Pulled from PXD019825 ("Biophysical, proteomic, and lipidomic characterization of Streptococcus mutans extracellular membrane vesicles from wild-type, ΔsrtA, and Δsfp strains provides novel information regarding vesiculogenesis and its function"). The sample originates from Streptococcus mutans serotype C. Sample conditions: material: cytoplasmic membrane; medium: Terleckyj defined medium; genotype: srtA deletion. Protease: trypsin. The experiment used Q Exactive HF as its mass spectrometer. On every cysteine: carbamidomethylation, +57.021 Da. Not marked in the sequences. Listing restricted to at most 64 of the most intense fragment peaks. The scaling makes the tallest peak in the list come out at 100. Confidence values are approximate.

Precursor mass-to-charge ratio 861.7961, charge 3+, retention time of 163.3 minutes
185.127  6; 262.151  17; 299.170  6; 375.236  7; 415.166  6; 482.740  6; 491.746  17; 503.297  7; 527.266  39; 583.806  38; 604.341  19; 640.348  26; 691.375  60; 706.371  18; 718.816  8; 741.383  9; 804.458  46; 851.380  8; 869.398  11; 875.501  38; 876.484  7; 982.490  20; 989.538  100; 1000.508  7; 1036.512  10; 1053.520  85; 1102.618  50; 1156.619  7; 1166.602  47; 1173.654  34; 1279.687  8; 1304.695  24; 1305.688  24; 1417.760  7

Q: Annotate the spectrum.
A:
mz,ion
262.151,y2
375.236,y3
503.297,y4
604.341,y5
691.375,y6
804.458,y7
875.501,y8
989.538,y9
1102.618,y10
1173.654,y11
1304.695,y12
1417.760,y13
869.398,b8
982.490,b9
1053.520,b10
1166.602,b11
1279.687,b12
1156.619,y11-17
851.380,b8-18
1036.512,b10-17
185.127,int(IA)
299.170,int(AIN)
1305.688,y12 isotope

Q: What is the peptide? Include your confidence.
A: LPQADNETIAILMAINALSTQLSR
Certainty: 98%